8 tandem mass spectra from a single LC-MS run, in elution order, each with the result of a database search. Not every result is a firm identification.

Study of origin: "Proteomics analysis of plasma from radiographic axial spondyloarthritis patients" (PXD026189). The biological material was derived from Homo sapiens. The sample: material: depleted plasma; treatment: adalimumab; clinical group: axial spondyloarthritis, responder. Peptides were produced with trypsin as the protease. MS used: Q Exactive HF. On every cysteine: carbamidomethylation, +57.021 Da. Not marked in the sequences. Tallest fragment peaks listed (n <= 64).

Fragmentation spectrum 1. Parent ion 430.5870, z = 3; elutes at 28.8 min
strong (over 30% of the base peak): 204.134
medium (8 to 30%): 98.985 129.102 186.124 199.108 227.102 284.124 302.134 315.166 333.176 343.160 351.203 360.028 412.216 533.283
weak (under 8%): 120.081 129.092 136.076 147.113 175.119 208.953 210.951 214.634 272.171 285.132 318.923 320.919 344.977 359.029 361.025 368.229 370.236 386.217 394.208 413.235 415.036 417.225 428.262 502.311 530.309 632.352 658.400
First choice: RPYLKVFNPR (90%)
Formula: C61H96N18O13; Mass error: -1.0 ppm; Matched intensity: 9%; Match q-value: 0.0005; Order taken from the database: R1-Y3
Ions assigned:
- imm(F), 120.081
- imm(Y), 136.076
- y1+, 175.119
- y2+, 272.171
- b6-H2O++, 370.236
- y3+, 386.217
- b3+, 417.225
- a4+, 502.311
- b4+, 530.309
- y4+, 533.283
- y5+, 632.352
- b5+, 658.400

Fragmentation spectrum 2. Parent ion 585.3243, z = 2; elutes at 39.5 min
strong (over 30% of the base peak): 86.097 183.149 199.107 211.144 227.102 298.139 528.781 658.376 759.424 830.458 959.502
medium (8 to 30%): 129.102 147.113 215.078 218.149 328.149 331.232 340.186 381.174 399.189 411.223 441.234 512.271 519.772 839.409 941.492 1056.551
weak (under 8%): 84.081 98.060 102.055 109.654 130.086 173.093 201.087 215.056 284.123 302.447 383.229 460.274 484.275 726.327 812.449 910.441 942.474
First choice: no reliable match

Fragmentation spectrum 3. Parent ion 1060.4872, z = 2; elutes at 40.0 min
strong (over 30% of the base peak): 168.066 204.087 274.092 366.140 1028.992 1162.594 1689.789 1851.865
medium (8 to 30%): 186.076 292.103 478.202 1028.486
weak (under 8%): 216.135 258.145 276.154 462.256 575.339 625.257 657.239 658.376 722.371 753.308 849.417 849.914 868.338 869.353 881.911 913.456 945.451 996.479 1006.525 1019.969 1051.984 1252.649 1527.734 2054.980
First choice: DDKHEQDM(+15.99)VNGIM(+15.99)LSVEK (90%)
Formula: C86H142N24O34S2; Mass error: +1.7 ppm; Matched intensity: 25%; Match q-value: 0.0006; Order taken from the database: K3-E5, M8-V9, N10-I12, S15-V16, E17-K18
Ions assigned:
- y2-H2O+, 258.145
- y2+, 276.154
- y4+, 462.256
- b4-H2O+, 478.202
- y5+, 575.339
- b5+, 625.257
- y6-CH4SO+, 658.376
- y6+, 722.371
- b6+, 753.308
- b7+, 868.338
- y16-CH4SO++, 913.456
- y16++, 945.451
- y9+, 1006.525
- precursor-CH4SO++, 1028.486
- precursor-CH4SO++ iso1, 1028.992
- precursor-NH3++, 1051.984
- y11+, 1252.649

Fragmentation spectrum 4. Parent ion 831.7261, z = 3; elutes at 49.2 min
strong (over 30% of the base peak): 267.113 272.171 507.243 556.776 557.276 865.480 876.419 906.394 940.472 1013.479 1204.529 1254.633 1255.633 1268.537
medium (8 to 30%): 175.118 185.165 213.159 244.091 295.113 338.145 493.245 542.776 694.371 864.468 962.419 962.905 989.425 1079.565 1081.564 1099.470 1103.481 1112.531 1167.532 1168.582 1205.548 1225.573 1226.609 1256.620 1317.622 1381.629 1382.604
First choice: DQTIRFDHVITNM(+15.99)NNNYEPR (90%)
Formula: C105H161N33O36S; Mass error: +2.5 ppm; Matched intensity: 56%; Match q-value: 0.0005; Order taken from the database: D1-Q2, T3-D7, T11-M13, N14-E18
Ions assigned:
- y1+, 175.118
- internal VI-CO, 185.165
- internal VI, 213.159
- b2+, 244.091
- y2+, 272.171
- b8++, 507.243
- b9++, 556.776
- b9++ iso1, 557.276
- b7+, 876.419
- y7+, 906.394
- b8+, 1013.479
- y9-CH4SO+, 1103.481
- b9+, 1112.531
- y10-CH4SO+, 1204.529
- y10+, 1268.537
- y11-CH4SO+, 1317.622
- y11+, 1381.629

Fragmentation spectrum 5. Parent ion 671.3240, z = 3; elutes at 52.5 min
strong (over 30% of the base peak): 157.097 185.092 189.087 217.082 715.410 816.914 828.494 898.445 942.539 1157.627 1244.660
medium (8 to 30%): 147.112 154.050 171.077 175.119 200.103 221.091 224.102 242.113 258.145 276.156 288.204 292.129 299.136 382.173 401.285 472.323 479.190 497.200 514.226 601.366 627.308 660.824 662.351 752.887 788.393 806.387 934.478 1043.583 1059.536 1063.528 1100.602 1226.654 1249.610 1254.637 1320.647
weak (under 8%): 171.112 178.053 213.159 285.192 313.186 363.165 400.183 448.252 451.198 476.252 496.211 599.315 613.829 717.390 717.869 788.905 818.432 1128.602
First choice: SEYGAALAWEKGSSGLEEK (99%)
Formula: C88H134N22O32; Mass error: -1.6 ppm; Matched intensity: 30%; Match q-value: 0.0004; Order taken from the database: S1-E2, A6-L7, G12-E17
Ions assigned:
- y1+, 147.112
- a2+, 189.087
- internal GAA, 200.103
- b2+, 217.082
- y2-H2O+, 258.145
- y2+, 276.156
- internal YGA, 292.129
- internal GAAL, 313.186
- internal YGAA, 363.165
- y12++, 660.824
- y14++, 752.887
- y15++, 788.393
- y8+, 806.387
- y16++, 816.914
- y17++, 898.445
- y9+, 934.478
- y10+, 1063.528
- y11+, 1249.610
- y12+, 1320.647

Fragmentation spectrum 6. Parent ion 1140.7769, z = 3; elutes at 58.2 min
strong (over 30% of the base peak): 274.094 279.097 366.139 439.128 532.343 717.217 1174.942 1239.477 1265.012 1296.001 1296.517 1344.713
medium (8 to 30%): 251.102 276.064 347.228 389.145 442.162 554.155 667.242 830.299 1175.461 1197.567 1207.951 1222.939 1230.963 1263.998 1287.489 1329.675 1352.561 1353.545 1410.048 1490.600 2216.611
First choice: YDYCDILECEEECM(+15.99)HCSGENYDGKISK (90%)
Formula: C139H206N36O55S5; Mass error: +1.6 ppm; Matched intensity: 56%; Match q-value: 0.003; Order taken from the database: Y1-D2, C9-C16, S17-D22, G23-K24, I25-K27
Ions assigned:
- a2+, 251.102
- internal CD, 276.064
- b2+, 279.097
- y3+, 347.228
- internal CDI, 389.145
- internal DYC, 439.128
- b3+, 442.162
- y5+, 532.343
- internal DYCD, 554.155
- b5+, 717.217
- b6+, 830.299
- y19++, 1174.942
- y11+, 1197.567
- y20-NH3++, 1230.963
- y20++, 1239.477
- y21-NH3++, 1287.489
- y21++, 1296.001
- y22++, 1352.561
- y23++, 1410.048

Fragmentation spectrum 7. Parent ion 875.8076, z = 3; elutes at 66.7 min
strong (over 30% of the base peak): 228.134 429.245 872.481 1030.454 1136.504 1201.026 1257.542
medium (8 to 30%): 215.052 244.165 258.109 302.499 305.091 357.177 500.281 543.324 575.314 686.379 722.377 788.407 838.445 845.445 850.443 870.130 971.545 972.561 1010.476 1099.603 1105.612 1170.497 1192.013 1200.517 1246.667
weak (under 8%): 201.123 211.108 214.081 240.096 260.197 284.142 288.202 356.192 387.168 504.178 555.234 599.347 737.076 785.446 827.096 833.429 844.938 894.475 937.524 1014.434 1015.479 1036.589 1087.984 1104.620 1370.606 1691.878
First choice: SCGLHQLLRGPEVQLVAHSPWLK (90%)
Formula: C118H189N35O31S; Mass error: +0.0 ppm; Matched intensity: 19%; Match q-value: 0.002; Order taken from the database: S1-G3, Q6-Q14, A17-S19, P20-W21, L22-K23
Ions assigned:
- y2+, 260.197
- b3+, 305.091
- y3-NH3+, 429.245
- y4+, 543.324
- b5+, 555.234
- b14++, 788.407
- y7+, 838.445
- b15++, 844.938
- b15++ iso1, 845.445
- precursor-NH3+++, 870.130
- b16++, 894.475
- y8+, 937.524
- y19++, 1104.620

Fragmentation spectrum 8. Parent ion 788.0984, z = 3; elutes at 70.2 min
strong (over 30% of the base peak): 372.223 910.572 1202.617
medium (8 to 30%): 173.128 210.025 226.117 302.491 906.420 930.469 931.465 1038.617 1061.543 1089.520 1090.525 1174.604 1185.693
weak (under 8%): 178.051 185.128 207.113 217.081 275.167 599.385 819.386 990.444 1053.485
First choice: AIMEKLEM(+15.99)SKFQPTLLTLPR (45%) or AIM(+15.99)EKLEMSKFQPTLLTLPR (45%)
Ions assigned, assuming the first:
- b2+, 185.128
- y5+, 599.385
- y8+, 910.572
- y9+, 1038.617
- y10+, 1185.693